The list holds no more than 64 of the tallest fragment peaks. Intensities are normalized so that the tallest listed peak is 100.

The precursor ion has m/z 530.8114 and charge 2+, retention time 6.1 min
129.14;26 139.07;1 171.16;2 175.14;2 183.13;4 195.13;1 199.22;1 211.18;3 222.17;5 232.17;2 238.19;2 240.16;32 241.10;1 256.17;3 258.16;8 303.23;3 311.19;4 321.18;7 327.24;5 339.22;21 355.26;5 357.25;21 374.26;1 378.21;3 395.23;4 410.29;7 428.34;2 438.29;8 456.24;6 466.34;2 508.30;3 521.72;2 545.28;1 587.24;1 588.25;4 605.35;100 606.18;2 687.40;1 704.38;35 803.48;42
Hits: {"EKVVPLYGR": "firm, 99%"}
Intensity explained: 78%
Neutral mass: 1059.608 Da
Labelled peaks:
* 175.14 = y1
* 232.17 = y2
* 240.16 = b2-H2O
* 258.16 = b2
* 303.23 = y5²⁺
* 339.22 = b3-H2O
* 357.25 = b3
* 378.21 = y3-NH3
* 395.23 = y3
* 428.34 = a4
* 438.29 = b4-H2O
* 456.24 = b4
* 466.34 = y8²⁺
* 508.30 = y4
* 588.25 = y5-NH3
* 605.35 = y5
* 606.18 = y5 isotope
* 704.38 = y6
* 803.48 = y7

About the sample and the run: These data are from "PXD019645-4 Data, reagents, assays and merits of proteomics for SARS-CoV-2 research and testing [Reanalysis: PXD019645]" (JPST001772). Cell lysates digested, fractionated, analysed by LC-MS/MS on an Orbitrap Fusion Lumos. Cleaved with trypsin. Measurements were performed with Orbitrap Fusion Lumos as the instrument. MS2 resolution: low (0.5 m/z tolerance).